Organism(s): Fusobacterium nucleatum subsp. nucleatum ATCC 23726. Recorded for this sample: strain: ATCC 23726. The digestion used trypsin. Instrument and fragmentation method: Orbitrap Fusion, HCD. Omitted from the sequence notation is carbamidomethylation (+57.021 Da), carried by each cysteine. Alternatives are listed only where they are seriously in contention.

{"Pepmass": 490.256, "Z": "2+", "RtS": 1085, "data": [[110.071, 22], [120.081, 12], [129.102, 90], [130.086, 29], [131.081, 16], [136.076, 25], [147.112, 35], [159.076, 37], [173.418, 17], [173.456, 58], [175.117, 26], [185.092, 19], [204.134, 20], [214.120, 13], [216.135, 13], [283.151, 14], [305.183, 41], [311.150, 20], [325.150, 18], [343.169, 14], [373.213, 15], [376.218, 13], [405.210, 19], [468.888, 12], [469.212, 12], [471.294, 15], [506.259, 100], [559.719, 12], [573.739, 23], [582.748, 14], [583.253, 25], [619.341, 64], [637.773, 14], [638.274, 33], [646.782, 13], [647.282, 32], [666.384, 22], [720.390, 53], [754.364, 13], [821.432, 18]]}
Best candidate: TGTTITTER (prob. 99%)
Modifications: none | Elemental formula: C39H70N12O17 | Monoisotopic mass: 978.4982 Da | Protein: SpoIID/LytB domain protein (HMPREF0397_1364, D5RDS9) | Protein positions: 37-45 | Protein's organism: Fusobacterium nucleatum | Measured neutral mass: 978.497 Da | Order taken from the database: T1-G2, T7-E8
Assignments:
  506.259 y4
  619.341 y5
  720.390 y6
  159.076 b2
  175.117 y1
  405.210 y3
  821.432 y7
  131.081 a2